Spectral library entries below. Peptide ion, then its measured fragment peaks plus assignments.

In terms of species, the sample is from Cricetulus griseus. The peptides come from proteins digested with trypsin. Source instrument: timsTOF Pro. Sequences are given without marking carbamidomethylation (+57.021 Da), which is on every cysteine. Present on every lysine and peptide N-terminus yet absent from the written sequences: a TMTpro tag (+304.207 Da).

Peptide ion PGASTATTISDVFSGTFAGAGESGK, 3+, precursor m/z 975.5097
120.081 | 599 (imm. F)
141.072 | 54
153.070 | 83
155.098 | 101
171.076 | 56
185.087 | 170
187.128 | 132
221.129 | 64
230.170 | 55
249.133 | 50
251.250 | 624
255.250 | 739
259.262 | 591
261.268 | 925
265.282 | 816
267.290 | 999
317.162 | 64
345.207 | 53
375.162 | 47
381.236 | 74
436.744 | 88
486.764 | 61
508.342 | 195 (y2)
530.323 | 62 (b3)
532.343 | 53
595.373 | 395 (y3)
596.337 | 102
617.362 | 79 (b4)
622.316 | 49
689.379 | 59
702.867 | 57
718.399 | 60 (b5)
724.415 | 114 (y4)
745.416 | 61
763.424 | 55 (y5-H2O)
781.434 | 482 (y5)
789.441 | 196 (b6)
820.421 | 63
852.472 | 204 (y6)
882.471 | 51
890.459 | 226
909.490 | 735 (y7)
912.430 | 52
949.988 | 71
955.514 | 201
973.532 | 315 (b8-H2O)
980.532 | 360 (y8)
991.536 | 105 (b8)
999.512 | 47
1069.608 | 65
1086.614 | 609 (b9-H2O)
1104.616 | 390 (b9)
1112.625 | 56
1127.603 | 77 (y9)
1156.575 | 68
1306.653 | 177
1405.741 | 449 (b12)
1519.771 | 114 (y13)
1550.807 | 48
1552.799 | 234 (b13)
1787.468 | 49
1797.921 | 160 (b16)
1925.960 | 75
2906.408 | 81
Reliability: 99%

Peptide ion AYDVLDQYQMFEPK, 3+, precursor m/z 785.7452
101.072 | 60 (imm. Q)
120.081 | 326 (imm. F)
136.077 | 947 (imm. Y)
155.104 | 42
158.092 | 30
174.155 | 35
185.132 | 42
187.148 | 41
227.084 | 29
229.161 | 29
230.163 | 61
237.103 | 48
247.108 | 85
248.094 | 32
253.244 | 829
255.250 | 877
257.256 | 934
259.265 | 805
263.278 | 848
265.284 | 999
293.091 | 48
313.192 | 39
317.187 | 35
333.159 | 149
335.159 | 34
337.208 | 33
345.222 | 46
349.299 | 41
357.179 | 37 (LDQ internal)
361.170 | 62
367.210 | 46
376.261 | 37
429.306 | 30
451.319 | 177 (y1)
491.245 | 57 (YDVL internal)
536.232 | 39
539.305 | 90
548.371 | 971 (y2)
555.287 | 44
599.359 | 29
605.812 | 30
636.370 | 31
636.825 | 78
638.337 | 43
654.340 | 623 (b3)
659.403 | 68 (y3-H2O)
677.411 | 293 (y3)
753.410 | 789 (b4)
817.469 | 40
824.486 | 192 (y4)
848.450 | 34
866.491 | 500 (b5)
955.526 | 135 (y5)
981.519 | 385 (b6)
1064.543 | 31
1066.574 | 35
1083.580 | 44 (y6)
1109.577 | 210 (b7)
1217.670 | 71
1272.620 | 35
1534.745 | 33
1570.777 | 32
2184.055 | 30
2297.619 | 43
Reliability: 99%

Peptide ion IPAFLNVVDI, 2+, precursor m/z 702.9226
120.082 | 484 (imm. F)
141.102 | 100
159.086 | 42
169.099 | 201
172.130 | 17
185.163 | 16
187.115 | 53
195.657 | 21
201.122 | 79
214.119 | 36 (NV internal)
219.124 | 20
227.159 | 23
229.131 | 17
230.170 | 50
233.167 | 79
247.132 | 19 (y2)
253.241 | 220
255.250 | 238
259.264 | 221
261.270 | 195
265.283 | 196
267.292 | 240
303.153 | 22
305.219 | 22
331.160 | 46
339.199 | 21
341.274 | 19
345.286 | 19
363.177 | 16
365.189 | 24
371.242 | 117
387.182 | 16
390.303 | 71 (a1)
391.126 | 19
399.248 | 28
418.296 | 278 (b1)
419.293 | 18
421.298 | 19
423.198 | 55
455.261 | 49
480.795 | 25
527.279 | 16
530.320 | 17
538.358 | 61
543.299 | 55
550.302 | 27
558.389 | 17 (a3)
585.384 | 36
586.384 | 627 (b3)
642.360 | 28 (PAFLNV internal)
646.407 | 33
651.447 | 18
663.392 | 45
705.458 | 75 (a4)
708.463 | 17
732.455 | 22
733.453 | 999 (b4)
737.406 | 16
846.540 | 248 (b5)
960.582 | 259 (b6)
1059.647 | 27 (b7)
1153.657 | 28
1158.721 | 16 (b8)
1288.706 | 17
Reliability: 99%